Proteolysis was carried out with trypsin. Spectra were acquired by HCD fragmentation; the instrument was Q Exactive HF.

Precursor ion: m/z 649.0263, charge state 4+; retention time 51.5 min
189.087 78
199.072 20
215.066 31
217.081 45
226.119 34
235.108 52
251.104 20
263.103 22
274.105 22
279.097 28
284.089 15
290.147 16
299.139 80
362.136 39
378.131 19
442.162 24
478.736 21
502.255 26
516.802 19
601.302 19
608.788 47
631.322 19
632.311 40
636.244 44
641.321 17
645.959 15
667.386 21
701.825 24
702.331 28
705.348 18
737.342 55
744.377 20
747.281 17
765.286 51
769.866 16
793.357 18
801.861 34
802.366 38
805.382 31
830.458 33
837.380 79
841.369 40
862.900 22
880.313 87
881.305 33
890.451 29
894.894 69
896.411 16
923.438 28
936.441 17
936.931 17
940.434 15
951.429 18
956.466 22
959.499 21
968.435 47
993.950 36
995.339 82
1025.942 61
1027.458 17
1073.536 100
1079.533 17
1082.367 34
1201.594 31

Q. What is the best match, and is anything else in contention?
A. DTYYDFDAEAADHKQEEDM[+15.9949]KR, firm

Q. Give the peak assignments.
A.
951.429 y7
1079.533 y8
608.788 y9^2+
701.825 y11^2+
737.342 y12^2+
801.861 y13^2+
837.380 y14^2+
894.894 y15^2+
968.435 y16^2+
645.959 y16^3+
1025.942 y17^2+
217.081 b2
769.866 y13-CH4SO^2+
793.357 y13-NH3^2+
805.382 y14-CH4SO^2+
862.900 y15-CH4SO^2+
993.950 y17-CH4SO^2+
199.072 b2-H2O
362.136 b3-H2O
189.087 a2
378.131 internal DFD
442.162 internal YYD
702.331 y11^2+ 13C
802.366 y13^2+ 13C